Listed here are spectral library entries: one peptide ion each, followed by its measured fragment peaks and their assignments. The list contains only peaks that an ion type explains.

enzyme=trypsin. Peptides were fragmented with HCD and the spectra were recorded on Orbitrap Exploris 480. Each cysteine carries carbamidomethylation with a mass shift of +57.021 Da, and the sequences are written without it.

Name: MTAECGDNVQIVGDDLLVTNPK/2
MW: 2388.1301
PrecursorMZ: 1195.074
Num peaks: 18
129.102 279 y(1)-H2O
133.043 308 C(cam) immonium
147.112 200 y(1)
244.165 425 y(2)
286.121 112 b(3)-H2O
358.208 234 y(3)
459.254 361 y(4)
558.324 257 y(5)
879.299 142 b(8)
899.521 141 y(8)
978.359 154 b(9)
1071.565 999 y(10)
1106.415 112 b(10)
1170.634 906 y(11)
1283.720 517 y(12)
1394.754 201 y(13)-NH3
1411.781 544 y(13)
1796.934 147 y(17)
ID confidence: very strong

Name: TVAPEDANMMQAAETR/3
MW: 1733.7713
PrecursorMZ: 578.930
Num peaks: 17
173.128 855 a(2)
175.119 513 y(1)
201.123 551 b(2)
227.102 129 internal PE
276.166 344 y(2)
342.129 266 internal PED
405.209 153 y(3)
413.165 181 internal APED
476.246 405 y(4)
527.210 157 internal PEDAN
547.282 734 y(5)
658.317 240 y(6)-NH3
675.341 999 y(6)
798.363 147 b(8)
806.379 374 y(7)
929.403 130 b(9)
937.421 138 y(8)
ID confidence: very strong

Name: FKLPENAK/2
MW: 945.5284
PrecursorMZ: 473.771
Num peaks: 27
120.081 183 F immonium
129.102 999 y(1)-H2O
130.086 20 y(1)-NH3
147.112 33 y(1)
218.150 23 y(2)
227.103 36 internal PE
242.186 16 internal KL
259.144 32 b(2)-NH3
276.170 179 b(2)
315.165 26 y(3)-NH3
332.193 95 y(3)
341.145 66 internal PEN
371.243 52 b(3)-H2O
389.254 152 b(3)
391.723 19 y(7)-NH3^2
400.237 59 y(7)^2
412.181 53 internal PENA
443.224 12 y(4)-H2O
454.227 23 internal LPEN
461.235 43 y(4)
540.279 32 y(5)-H2O
541.258 26 y(5)-NH3
558.287 666 y(5)
653.361 52 y(6)-H2O
654.348 26 y(6)-NH3
671.371 448 y(6)
799.465 43 y(7)
ID confidence: very strong

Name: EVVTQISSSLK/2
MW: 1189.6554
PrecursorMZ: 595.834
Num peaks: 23
129.102 187 y(1)-H2O
130.086 91 y(1)-NH3
147.112 174 y(1)
201.123 999 a(2)
211.107 145 b(2)-H2O
229.118 478 b(2)
230.112 137 internal TQ
260.197 71 y(2)
310.176 59 b(3)-H2O
311.170 58 internal VTQ-H2O
328.186 51 b(3)
329.181 55 internal VTQ
347.228 65 y(3)
372.715 40 y(7)-H2O^2
411.222 105 b(4)-H2O
434.260 93 y(4)
521.292 386 y(5)
634.376 404 y(6)
744.423 50 y(7)-H2O
745.411 131 y(7)-NH3
762.434 258 y(7)
863.481 692 y(8)
962.549 434 y(9)
ID confidence: very strong